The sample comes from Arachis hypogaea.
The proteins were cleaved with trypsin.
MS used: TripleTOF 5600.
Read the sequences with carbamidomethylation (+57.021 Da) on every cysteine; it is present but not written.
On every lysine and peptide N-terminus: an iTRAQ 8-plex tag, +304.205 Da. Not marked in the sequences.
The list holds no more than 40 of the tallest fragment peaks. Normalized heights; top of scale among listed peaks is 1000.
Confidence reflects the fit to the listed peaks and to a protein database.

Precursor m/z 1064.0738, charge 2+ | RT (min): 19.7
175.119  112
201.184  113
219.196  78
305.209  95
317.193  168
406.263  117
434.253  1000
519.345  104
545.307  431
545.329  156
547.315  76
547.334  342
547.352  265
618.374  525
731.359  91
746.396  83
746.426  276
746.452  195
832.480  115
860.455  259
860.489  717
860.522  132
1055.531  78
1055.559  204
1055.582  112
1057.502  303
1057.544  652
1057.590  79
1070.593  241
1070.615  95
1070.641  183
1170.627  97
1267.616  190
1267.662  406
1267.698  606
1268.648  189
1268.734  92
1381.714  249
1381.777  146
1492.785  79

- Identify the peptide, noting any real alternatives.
  ELAQNPLPTQADVEAAR, very high

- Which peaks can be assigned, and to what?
  y(1) (175.12), y(3) (317.19), a(1) (406.26), b(1) (434.25), a(2) (519.35), y(5) (545.31), b(2) (547.33), b(3) (618.37), y(7) (731.36), y(14)-H2O 2+ (746.40), b(4) (746.43), a(5) (832.48), b(5) (860.49), prec-NH3 2+ (1055.56), y(10) (1057.54), b(7) (1070.62), y(11) (1170.63), y(12) (1267.66), b(9) (1268.73), y(13) (1381.71)

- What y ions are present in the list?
  y1, y3, y5, y7, y10, y11, y12 and y13.

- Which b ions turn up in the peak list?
  b1, b2, b3, b4, b5, b7 and b9.